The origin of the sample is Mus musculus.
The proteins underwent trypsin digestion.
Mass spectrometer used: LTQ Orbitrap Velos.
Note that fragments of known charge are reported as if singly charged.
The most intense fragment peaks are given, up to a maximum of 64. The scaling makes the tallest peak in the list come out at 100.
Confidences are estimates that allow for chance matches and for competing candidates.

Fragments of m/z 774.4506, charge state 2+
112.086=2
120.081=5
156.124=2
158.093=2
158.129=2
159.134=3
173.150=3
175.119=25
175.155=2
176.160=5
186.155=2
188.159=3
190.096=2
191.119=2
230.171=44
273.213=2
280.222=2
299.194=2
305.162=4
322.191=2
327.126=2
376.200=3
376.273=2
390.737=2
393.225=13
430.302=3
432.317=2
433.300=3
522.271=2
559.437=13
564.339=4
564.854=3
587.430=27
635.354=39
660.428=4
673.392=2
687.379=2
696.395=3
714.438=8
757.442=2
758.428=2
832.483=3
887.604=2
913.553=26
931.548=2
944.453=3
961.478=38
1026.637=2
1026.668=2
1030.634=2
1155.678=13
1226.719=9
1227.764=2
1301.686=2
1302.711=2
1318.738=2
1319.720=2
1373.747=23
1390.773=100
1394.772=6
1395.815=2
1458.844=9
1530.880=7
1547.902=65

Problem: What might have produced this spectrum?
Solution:
#1 [TMT6plex]-K[TMT6plex]PNDLEAFR (0.99)

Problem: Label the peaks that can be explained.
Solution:
112.09	immonium R-NH3
120.08	immonium F
158.09	y1-NH3
175.12	y1
230.17	tag ion
305.16	y2-NH3
322.19	y2
376.20	y3-NH3
393.23	y3
522.27	y4
559.44	a1
587.43	b1
635.35	y5
913.55	b4
944.45	y8-NH3
961.48	y8
1026.64	b5
1155.68	b6
1226.72	b7
1547.90	p

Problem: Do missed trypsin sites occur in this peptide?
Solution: No missed sites.

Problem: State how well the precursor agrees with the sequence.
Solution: -0.4 ppm, based on a calculated m/z of 774.4509.

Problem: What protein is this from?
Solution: Leucine-rich repeat LGI family member 3 (Lgi3, Q8K406), residues 328 to 336.